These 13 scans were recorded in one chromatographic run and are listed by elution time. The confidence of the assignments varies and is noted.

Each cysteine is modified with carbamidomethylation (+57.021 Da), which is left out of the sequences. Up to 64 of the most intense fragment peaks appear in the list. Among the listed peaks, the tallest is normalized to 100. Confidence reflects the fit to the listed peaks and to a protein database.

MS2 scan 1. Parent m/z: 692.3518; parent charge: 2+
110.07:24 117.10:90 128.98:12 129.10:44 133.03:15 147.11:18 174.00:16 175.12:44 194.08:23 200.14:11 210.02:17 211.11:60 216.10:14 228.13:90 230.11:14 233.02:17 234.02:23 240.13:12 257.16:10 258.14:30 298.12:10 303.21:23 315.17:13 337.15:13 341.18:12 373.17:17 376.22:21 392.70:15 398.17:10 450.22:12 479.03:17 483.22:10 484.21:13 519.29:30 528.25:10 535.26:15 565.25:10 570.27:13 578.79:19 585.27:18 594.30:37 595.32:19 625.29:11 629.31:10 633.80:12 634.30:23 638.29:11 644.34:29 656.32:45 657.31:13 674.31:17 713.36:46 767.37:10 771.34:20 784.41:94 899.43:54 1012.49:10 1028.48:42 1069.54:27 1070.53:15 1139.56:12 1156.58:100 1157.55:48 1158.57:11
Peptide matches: none found

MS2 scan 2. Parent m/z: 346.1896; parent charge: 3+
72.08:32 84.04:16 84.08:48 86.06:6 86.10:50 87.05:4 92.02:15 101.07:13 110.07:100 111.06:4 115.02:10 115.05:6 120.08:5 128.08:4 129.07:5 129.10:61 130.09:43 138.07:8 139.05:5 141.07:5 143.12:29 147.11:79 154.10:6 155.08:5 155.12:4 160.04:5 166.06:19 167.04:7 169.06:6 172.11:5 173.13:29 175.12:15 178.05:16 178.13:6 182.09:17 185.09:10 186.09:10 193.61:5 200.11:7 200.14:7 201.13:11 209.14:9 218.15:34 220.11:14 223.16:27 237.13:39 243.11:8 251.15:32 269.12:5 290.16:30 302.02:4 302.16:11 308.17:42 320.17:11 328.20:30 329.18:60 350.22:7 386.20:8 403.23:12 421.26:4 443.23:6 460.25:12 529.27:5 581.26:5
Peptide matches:
1) AVHLSS(-h2o)GGQAK (moderate)
2) AVHLS(-h2o)SGGQAK (very weak)
Localization is not certain.
Ions assigned, assuming the first:
m/z 110.07: imm. H
m/z 147.11: y1
m/z 129.10: y1-18
m/z 329.18: y3-17
m/z 86.10: imm. L/I
m/z 84.08: imm. K-17
m/z 130.09: y1-17
m/z 308.17: b3
m/z 237.13: int. VH
m/z 218.15: y2
m/z 251.15: int. HL
m/z 72.08: imm. V
m/z 290.16: b3-18
m/z 328.20: y3-18
m/z 143.12: a2
m/z 223.16: int. HL-28
m/z 84.04: imm. Q-17
m/z 101.07: imm. Q
m/z 403.23: y4
m/z 460.25: y5
m/z 201.13: y2-17
m/z 186.09: int. GQ
m/z 209.14: int. VH-28
m/z 386.20: y4-17
m/z 243.11: int. GGQ
m/z 115.05: int. GG
m/z 443.23: y5-17
m/z 193.61: y4-17(2+)
m/z 529.27: y6
m/z 421.26: b4
m/z 87.05: int. GG-28

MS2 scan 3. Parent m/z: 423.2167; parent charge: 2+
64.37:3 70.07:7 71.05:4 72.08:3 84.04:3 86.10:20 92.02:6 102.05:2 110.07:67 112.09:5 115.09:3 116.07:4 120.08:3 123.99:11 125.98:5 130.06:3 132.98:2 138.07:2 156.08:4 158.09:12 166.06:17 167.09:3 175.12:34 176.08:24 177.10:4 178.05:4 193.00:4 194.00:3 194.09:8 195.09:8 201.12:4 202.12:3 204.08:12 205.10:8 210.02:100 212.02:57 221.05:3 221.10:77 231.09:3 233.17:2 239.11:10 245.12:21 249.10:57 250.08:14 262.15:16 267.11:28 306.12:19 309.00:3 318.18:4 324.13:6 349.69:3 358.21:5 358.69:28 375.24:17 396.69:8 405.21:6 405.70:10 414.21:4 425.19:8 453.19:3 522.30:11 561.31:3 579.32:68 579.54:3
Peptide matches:
1) EHGFISR (very strong)
Mass error: -0.4 ppm
Intensity explained: 53%
Ions assigned:
m/z 579.32: y5
m/z 110.07: imm. H
m/z 249.10: b2-18
m/z 175.12: y1
m/z 267.11: b2
m/z 358.69: y6(2+)
m/z 245.12: y2-17
m/z 86.10: imm. L/I
m/z 306.12: b3-18
m/z 375.24: y3
m/z 262.15: y2
m/z 158.09: y1-17
m/z 522.30: y4
m/z 239.11: a2
m/z 195.09: int. HG
m/z 205.10: int. GF
m/z 324.13: b3
m/z 358.21: y3-17
m/z 112.09: imm. R-17
m/z 318.18: int. GFI
m/z 414.21: precursor-18(2+)
m/z 201.12: int. IS
m/z 177.10: int. GF-28
m/z 453.19: b4-18
m/z 349.69: y6-18(2+)
m/z 561.31: y5-18
m/z 84.04: imm. E-18
m/z 167.09: int. HG-28
m/z 120.08: imm. F
m/z 102.05: a1

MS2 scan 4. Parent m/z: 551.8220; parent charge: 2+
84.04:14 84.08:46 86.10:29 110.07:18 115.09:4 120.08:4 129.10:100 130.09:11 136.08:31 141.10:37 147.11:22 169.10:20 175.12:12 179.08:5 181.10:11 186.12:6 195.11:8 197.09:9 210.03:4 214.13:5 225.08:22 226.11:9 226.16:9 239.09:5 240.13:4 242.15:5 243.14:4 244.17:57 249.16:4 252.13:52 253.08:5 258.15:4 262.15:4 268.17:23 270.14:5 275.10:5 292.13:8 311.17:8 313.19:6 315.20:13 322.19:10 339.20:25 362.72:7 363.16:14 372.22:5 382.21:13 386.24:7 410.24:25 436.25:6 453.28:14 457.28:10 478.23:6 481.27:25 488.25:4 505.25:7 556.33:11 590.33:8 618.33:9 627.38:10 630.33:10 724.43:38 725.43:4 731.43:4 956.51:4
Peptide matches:
1) GRQYLLD(-h2o)KK (weak)
Ions assigned:
m/z 129.10: y1-18
m/z 84.08: imm. K-17
m/z 136.08: imm. Y
m/z 86.10: imm. L/I
m/z 147.11: y1
m/z 84.04: imm. Q-17
m/z 130.09: y1-17
m/z 618.33: b5
m/z 590.33: a5
m/z 505.25: b4
m/z 436.25: y7-18(2+)
m/z 214.13: b2
m/z 372.22: y3
m/z 731.43: b6
m/z 956.51: b8

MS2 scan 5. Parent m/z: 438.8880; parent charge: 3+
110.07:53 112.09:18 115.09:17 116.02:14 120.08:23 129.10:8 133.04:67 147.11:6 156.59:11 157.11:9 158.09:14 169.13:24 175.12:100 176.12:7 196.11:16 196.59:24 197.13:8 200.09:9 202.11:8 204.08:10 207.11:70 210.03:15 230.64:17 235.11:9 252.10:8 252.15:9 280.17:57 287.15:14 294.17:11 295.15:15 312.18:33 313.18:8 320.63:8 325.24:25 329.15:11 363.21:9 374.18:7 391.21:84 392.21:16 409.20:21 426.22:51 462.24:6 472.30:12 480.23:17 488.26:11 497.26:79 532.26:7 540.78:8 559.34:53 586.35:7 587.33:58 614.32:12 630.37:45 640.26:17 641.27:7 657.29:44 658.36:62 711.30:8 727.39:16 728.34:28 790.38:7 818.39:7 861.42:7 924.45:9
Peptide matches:
1) SFRPVACANHR (very strong)
Mass error: +0.8 ppm
Intensity explained: 78%
Ions assigned:
m/z 175.12: y1
m/z 391.21: b3
m/z 497.26: y4
m/z 207.11: a2
m/z 133.04: imm. C(cam)
m/z 658.36: b6
m/z 587.33: b5
m/z 110.07: imm. H
m/z 559.34: a5
m/z 426.22: y3
m/z 630.37: a6
m/z 657.29: y5
m/z 312.18: y2
m/z 728.34: y6
m/z 169.13: int. PV-28
m/z 120.08: imm. F
m/z 409.20: y3-17
m/z 112.09: imm. R-17
m/z 480.23: y4-17
m/z 640.26: y5-17
m/z 196.11: b3(2+)
m/z 295.15: y2-17
m/z 158.09: y1-17
m/z 614.32: y10(2+)
m/z 329.15: y5(2+)
m/z 294.17: b5(2+)
m/z 156.59: y2(2+)
m/z 488.26: b4
m/z 924.45: y8
m/z 157.11: y1-18
m/z 363.21: a3
m/z 235.11: b2
m/z 197.13: int. PV
m/z 540.78: y9(2+)
m/z 711.30: y6-17
m/z 320.63: y5-17(2+)
m/z 374.18: b3-17
m/z 176.12: y1 M+1
m/z 818.39: b7
m/z 532.26: y9-17(2+)

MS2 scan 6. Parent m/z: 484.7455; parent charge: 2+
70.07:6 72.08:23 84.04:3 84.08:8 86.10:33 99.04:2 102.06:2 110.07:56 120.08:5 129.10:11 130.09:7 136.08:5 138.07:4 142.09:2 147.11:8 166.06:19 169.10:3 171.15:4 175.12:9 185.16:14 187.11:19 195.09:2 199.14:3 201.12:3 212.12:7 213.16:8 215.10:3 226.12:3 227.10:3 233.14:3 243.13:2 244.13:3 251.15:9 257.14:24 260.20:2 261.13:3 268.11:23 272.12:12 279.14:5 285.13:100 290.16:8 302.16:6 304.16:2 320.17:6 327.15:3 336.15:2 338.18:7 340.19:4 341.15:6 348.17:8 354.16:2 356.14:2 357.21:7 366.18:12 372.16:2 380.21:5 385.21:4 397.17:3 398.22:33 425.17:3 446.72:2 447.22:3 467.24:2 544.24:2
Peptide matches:
1) HFS(-h2o)PEELK (very weak)
2) HFSPE(-h2o)ELK (very weak)
3) HFSPEE(-h2o)LK (very weak)
Localization is not certain.
Ions assigned, assuming the first:
m/z 285.13: b2
m/z 110.07: imm. H
m/z 86.10: imm. L/I
m/z 257.14: a2
m/z 129.10: y1-18
m/z 84.08: imm. K-17
m/z 147.11: y1
m/z 130.09: y1-17
m/z 70.07: imm. P
m/z 120.08: imm. F
m/z 84.04: imm. E-18
m/z 425.17: int. S(-h2o)PEE
m/z 227.10: int. PE
m/z 260.20: y2
m/z 102.06: imm. E
m/z 243.13: int. EL
m/z 336.15: b3-18
m/z 354.16: b3
m/z 356.14: int. PEE

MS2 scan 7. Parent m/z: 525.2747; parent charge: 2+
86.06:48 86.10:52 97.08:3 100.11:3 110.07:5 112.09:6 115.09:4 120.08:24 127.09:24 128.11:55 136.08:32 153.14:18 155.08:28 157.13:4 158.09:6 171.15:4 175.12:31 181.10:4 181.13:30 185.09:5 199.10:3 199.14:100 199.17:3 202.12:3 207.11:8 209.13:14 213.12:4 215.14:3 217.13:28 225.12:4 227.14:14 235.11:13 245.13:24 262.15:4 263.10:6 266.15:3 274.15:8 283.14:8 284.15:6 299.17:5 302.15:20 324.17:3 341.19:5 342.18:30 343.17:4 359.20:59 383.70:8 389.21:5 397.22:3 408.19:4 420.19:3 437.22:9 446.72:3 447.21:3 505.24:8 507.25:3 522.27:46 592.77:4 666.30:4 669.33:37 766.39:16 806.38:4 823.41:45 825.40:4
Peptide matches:
1) (ac)-ALGPFYPSR (strong)
Mass error: +0.6 ppm
Intensity explained: 71%
Ions assigned:
m/z 199.14: a2
m/z 359.20: y3
m/z 86.10: imm. L/I
m/z 86.06: a1
m/z 522.27: y4
m/z 823.41: y7
m/z 669.33: y5
m/z 136.08: imm. Y
m/z 175.12: y1
m/z 342.18: y3-17
m/z 155.08: int. GP
m/z 120.08: imm. F
m/z 245.13: y2-17
m/z 127.09: int. GP-28
m/z 302.15: int. GPF
m/z 766.39: y6
m/z 209.13: b2-18
m/z 227.14: b2
m/z 383.70: y6(2+)
m/z 505.24: y4-17
m/z 112.09: imm. R-17
m/z 158.09: y1-17
m/z 341.19: y3-18
m/z 185.09: int. PS
m/z 806.38: y7-17
m/z 408.19: int. PFY
m/z 262.15: y2
m/z 266.15: b3-18

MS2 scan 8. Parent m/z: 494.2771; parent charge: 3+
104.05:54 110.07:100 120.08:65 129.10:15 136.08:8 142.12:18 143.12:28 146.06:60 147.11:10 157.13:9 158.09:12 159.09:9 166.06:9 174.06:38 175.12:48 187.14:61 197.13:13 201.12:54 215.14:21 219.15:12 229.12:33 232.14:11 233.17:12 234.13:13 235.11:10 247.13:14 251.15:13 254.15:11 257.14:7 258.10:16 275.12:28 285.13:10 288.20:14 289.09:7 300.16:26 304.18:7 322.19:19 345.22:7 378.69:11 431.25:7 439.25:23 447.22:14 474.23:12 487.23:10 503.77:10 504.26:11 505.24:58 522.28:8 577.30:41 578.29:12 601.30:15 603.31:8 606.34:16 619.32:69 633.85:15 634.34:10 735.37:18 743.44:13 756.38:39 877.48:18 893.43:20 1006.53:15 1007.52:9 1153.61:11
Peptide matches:
1) ITIFEK(me)ENFIGR (moderate)
2) ITIFEKE(me)NFIGR (very weak)
Localization is not certain.
Ions assigned, assuming the first:
m/z 120.08: imm. F
m/z 187.14: a2
m/z 175.12: y1
m/z 577.30: y9(2+)
m/z 439.25: y7(2+)
m/z 215.14: b2
m/z 877.48: y7
m/z 735.37: y6
m/z 606.34: y5
m/z 1006.53: y8
m/z 633.85: y10(2+)
m/z 197.13: b2-18
m/z 158.09: y1-17
m/z 1153.61: y9
m/z 232.14: y2
m/z 503.77: y8(2+)
m/z 345.22: y3

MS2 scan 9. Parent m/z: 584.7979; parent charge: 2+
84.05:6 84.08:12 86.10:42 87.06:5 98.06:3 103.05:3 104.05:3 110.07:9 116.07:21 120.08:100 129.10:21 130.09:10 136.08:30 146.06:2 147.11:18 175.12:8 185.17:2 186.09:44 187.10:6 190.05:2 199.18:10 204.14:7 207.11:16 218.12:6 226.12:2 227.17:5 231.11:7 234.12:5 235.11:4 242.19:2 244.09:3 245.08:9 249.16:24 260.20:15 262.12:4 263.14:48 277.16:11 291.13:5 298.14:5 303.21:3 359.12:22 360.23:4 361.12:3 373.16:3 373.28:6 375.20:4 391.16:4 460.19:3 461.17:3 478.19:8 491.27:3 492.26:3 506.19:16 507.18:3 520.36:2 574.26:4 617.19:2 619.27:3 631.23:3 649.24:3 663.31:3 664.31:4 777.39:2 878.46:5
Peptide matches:
1) FE(me)DENFILK (moderate)
Ions assigned:
m/z 120.08: imm. F
m/z 263.14: a2
m/z 86.10: imm. L/I
m/z 359.12: int. DEN
m/z 129.10: y1-18
m/z 147.11: y1
m/z 506.19: int. DENF
m/z 260.20: y2
m/z 84.08: imm. K-17
m/z 130.09: y1-17
m/z 84.05: imm. E-18
m/z 373.28: y3
m/z 291.13: b2
m/z 87.06: imm. N
m/z 878.46: y7
m/z 375.20: int. NFI
m/z 391.16: int. ENF
m/z 649.24: b5
m/z 631.23: b5-18
m/z 520.36: y4
m/z 242.19: y2-18

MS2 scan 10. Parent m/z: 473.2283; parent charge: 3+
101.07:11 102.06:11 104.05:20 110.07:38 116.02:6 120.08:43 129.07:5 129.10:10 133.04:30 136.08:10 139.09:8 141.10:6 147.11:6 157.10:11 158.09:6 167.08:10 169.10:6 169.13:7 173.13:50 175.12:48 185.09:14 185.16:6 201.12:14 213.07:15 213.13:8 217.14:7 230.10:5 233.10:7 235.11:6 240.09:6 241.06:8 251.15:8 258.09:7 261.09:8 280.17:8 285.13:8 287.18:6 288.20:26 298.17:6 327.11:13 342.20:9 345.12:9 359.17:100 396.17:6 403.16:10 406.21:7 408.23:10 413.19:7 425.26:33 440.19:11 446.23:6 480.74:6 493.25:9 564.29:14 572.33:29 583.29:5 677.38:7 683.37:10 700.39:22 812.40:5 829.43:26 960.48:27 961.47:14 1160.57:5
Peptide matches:
1) CPSIMEQFHLR (very strong)
Mass error: -0.8 ppm
Intensity explained: 68%
Ions assigned:
m/z 173.13: int. SI-28
m/z 175.12: y1
m/z 120.08: imm. F
m/z 110.07: imm. H
m/z 425.26: y3
m/z 133.04: a1
m/z 572.33: y4
m/z 960.48: y7
m/z 829.43: y6
m/z 288.20: y2
m/z 700.39: y5
m/z 104.05: imm. M
m/z 185.09: int. PS
m/z 201.12: int. SI
m/z 327.11: b3-18
m/z 440.19: b4-18
m/z 101.07: imm. Q
m/z 102.06: imm. E
m/z 157.10: int. PS-28
m/z 408.23: y3-17
m/z 683.37: y5-17
m/z 167.08: int. PS-18
m/z 345.12: b3
m/z 213.13: y3(2+)
m/z 280.17: int. PSI-18
m/z 285.13: int. FH
m/z 261.09: int. ME
m/z 251.15: int. HL
m/z 258.09: b2
m/z 413.19: int. QFH
m/z 406.21: y6-18(2+)
m/z 233.10: int. ME-28
m/z 158.09: y1-17
m/z 298.17: int. PSI
m/z 480.74: y7(2+)
m/z 230.10: a2
m/z 812.40: y6-17
m/z 1160.57: y9

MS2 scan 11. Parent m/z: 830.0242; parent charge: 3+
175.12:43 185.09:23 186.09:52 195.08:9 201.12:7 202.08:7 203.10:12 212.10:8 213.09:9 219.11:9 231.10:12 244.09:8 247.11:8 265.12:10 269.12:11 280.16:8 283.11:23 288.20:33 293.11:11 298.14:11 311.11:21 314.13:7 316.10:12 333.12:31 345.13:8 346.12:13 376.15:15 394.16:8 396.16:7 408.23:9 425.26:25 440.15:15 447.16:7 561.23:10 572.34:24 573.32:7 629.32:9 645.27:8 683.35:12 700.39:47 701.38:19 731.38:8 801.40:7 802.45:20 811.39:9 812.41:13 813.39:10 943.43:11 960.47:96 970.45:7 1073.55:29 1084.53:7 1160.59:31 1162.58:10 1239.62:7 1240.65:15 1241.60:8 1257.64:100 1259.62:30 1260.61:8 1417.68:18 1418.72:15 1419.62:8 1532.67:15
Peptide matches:
1) GQM(ox)YETTEDCPSIMEQFHLR (very strong)
Mass error: +0.1 ppm
Intensity explained: 67%
Ions assigned:
m/z 1257.64: y10
m/z 960.47: y7
m/z 186.09: b2
m/z 700.39: y5
m/z 175.12: y1
m/z 288.20: y2
m/z 333.12: b3
m/z 1160.59: y9
m/z 1073.55: y8
m/z 425.26: y3
m/z 572.34: y4
m/z 185.09: int. PS
m/z 311.11: int. M(ox)Y
m/z 1417.68: y11
m/z 440.15: int. M(ox)YE
m/z 376.15: int. YET-18
m/z 812.41: y6-17
m/z 346.12: int. TED
m/z 203.10: int. TT
m/z 231.10: int. ET
m/z 316.10: b3-17
m/z 293.11: int. YE
m/z 269.12: b3-64
m/z 265.12: int. YE-28
m/z 561.23: b5-64
m/z 408.23: y3-17
m/z 213.09: int. ET-18
m/z 394.16: int. YET
m/z 201.12: int. SI
m/z 1239.62: y10-18

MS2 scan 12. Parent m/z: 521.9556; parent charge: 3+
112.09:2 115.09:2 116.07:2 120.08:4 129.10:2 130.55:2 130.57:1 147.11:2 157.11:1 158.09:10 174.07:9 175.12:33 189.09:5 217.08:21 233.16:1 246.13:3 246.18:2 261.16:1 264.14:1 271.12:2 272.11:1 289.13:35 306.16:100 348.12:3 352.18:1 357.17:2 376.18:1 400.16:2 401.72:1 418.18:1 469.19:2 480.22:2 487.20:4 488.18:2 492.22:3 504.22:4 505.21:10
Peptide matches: no confident match

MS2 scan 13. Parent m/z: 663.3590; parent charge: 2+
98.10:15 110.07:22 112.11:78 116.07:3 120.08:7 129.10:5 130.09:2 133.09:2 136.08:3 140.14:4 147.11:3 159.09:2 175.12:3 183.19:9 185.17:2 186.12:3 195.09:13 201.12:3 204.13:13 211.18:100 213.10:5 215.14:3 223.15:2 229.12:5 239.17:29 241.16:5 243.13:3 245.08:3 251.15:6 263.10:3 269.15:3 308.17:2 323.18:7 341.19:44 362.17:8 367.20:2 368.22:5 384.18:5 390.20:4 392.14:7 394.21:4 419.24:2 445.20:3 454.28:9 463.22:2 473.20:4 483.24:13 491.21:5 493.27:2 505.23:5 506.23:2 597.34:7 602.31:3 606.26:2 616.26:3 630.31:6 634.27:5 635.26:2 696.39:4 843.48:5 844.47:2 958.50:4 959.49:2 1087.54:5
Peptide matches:
1) (+26)-VLEDSVLGPWGK (weak)
Ions assigned:
m/z 211.18: a2
m/z 239.17: b2
m/z 98.10: a1
m/z 483.24: b4
m/z 204.13: y2
m/z 1087.54: y10
m/z 843.48: y8
m/z 129.10: y1-18
m/z 368.22: b3
m/z 958.50: y9
m/z 147.11: y1
m/z 186.12: y2-18
m/z 159.09: imm. W
m/z 130.09: y1-17

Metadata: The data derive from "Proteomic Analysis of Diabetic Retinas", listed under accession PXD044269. Sampled organism(s): Mus musculus. The sample: strain: C57BL/6J; material: retina; extract: global proteome (no glycan enrichment). Protease: trypsin. Spectra were recorded on LTQ Orbitrap Velos using HCD fragmentation.